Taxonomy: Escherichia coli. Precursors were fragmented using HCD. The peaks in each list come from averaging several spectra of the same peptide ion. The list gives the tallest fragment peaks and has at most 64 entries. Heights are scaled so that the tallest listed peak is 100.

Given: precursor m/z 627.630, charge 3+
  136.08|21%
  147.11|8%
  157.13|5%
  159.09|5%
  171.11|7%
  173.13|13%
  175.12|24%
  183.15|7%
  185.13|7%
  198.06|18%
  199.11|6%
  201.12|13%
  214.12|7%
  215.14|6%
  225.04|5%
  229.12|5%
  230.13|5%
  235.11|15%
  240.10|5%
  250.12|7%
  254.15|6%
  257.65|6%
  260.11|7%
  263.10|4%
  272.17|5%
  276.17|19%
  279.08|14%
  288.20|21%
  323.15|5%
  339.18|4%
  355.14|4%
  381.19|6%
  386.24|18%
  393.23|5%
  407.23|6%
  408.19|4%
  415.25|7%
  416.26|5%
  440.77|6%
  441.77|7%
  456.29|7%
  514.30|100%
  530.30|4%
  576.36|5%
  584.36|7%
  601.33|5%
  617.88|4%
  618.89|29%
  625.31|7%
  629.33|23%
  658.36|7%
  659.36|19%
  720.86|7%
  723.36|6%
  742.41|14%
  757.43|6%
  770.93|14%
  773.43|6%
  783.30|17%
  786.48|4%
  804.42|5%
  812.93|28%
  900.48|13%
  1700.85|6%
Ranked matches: {"MM(+15.99)LFDEPTSALDPELR": "about even, 55%", "M(+15.99)MLFDEPTSALDPELR": "about even, 45%"}
Positional isomers that this scan does not fully resolve.
Taxon: Escherichia coli
Identified fragments under the best match:
y1: 175.12
y4 2+: 257.65
b2: 279.08
y2: 288.20
y7 2+: 407.23
int(M(+15.99)LF): 408.19
y4: 514.30
y5: 629.33
y6: 742.41
b6: 783.30
y8: 900.48